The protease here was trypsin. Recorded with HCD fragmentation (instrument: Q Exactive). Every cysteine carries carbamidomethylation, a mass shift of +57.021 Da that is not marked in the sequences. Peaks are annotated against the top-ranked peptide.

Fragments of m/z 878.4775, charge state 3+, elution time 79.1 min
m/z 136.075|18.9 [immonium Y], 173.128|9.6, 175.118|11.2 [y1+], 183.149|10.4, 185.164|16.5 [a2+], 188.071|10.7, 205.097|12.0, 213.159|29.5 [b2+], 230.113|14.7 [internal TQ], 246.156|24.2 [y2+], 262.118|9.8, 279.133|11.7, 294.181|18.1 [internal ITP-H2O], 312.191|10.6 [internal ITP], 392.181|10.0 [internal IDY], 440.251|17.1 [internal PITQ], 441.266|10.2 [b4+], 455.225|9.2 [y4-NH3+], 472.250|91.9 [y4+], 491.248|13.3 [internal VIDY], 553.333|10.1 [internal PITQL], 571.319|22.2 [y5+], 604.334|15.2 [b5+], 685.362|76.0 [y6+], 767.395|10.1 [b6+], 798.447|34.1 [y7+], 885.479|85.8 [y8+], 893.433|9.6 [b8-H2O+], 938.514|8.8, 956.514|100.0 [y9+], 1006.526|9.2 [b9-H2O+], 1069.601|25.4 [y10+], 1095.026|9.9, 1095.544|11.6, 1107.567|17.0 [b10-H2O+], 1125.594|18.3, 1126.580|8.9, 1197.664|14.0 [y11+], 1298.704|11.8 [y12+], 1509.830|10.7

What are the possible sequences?
IVIDYYGSITPITQLASINVPEAR, probability 99%

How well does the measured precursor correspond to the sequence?
Against the calculated m/z of 878.4777, the error is -0.2 ppm.